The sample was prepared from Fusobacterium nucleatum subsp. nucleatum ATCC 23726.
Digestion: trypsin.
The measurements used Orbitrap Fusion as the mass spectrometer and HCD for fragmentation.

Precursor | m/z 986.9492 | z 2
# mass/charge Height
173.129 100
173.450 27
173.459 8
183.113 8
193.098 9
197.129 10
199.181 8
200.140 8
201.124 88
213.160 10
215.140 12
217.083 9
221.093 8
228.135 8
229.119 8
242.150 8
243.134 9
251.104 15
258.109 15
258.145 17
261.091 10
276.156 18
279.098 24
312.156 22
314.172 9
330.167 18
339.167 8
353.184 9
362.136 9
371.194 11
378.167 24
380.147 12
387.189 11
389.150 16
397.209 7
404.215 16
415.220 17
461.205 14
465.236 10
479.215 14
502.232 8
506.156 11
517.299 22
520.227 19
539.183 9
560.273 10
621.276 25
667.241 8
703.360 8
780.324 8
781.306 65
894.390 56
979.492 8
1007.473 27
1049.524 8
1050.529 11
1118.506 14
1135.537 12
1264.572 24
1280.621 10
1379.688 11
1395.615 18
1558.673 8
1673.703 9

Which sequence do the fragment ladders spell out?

The neutral mass is 1971.884 Da for the 2+ precursor at m/z 986.9492.

The y series goes from the C-terminus, and its starting value is water plus a proton (19.018):
y2 276.156: +257.138 = a gap that could be E + K, or R + T
y4 520.227: +244.071 = a gap that could be D + E, or M(+15.99) + P
y5 621.276: +101.049 = T
y6 781.306: +160.030 = C(+57.02)
y7 894.390: +113.084 = L/I
y8 1007.473: +113.083 = L/I
y9 1135.537: +128.064 = Q
y10 1264.572: +129.035 = E
y11 1395.615: +131.043 = M
y12 1558.673: +163.058 = Y
y13 1673.703: +115.030 = D
Interval from the last y ion to the full peptide (MH+): 299.19 = a stretch that the mass alone does not identify

b-ion ladder, read starting at the N-terminus, from a single proton (1.007):
b2 201.124: +200.117 = a gap that could be L/I + S, or T + V
b4 415.220: +214.096 = a gap that could be D + V

b 201.124 plus y 1673.703 differs from the neutral mass plus two protons by 99.07 = V

What the steps support is [200.117 Da]VDYMEQLLC(cam)T[244.071 Da][257.138 Da]; they leave the rest open. Any L could be I.

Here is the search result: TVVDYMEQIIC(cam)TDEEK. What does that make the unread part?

The gap of 200.117 is TV, calculated 200.116.
The gap of 244.071 is DE, calculated 244.070.
The gap of 257.138 is EK, calculated 257.138.
Calculated mass 1971.881 Da; observed 1971.884 Da.

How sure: 99%
Interpreted peaks:
a2 173.129
b2-H2O 183.113
b2 201.124
internal TD 217.083
internal QI 242.150
internal DY-CO 251.104
internal EQ 258.109
y2-H2O 258.145
internal ME 261.091
y2 276.156
internal DY 279.098
internal VVD 314.172
internal EQI-H2O 353.184
internal EQI 371.194
internal VDY 378.167
y3-H2O 387.189
internal MEQ 389.150
b4-H2O 397.209
b4 415.220
internal MEQI 502.232
internal C(cam)TDE 506.156
y4 520.227
internal DYME 539.183
b5-H2O 560.273
y5 621.276
y6 781.306
y7 894.390
y8 1007.473
y9-NH3 1118.506
y9 1135.537
y10 1264.572
y11 1395.615
y12 1558.673
y13 1673.703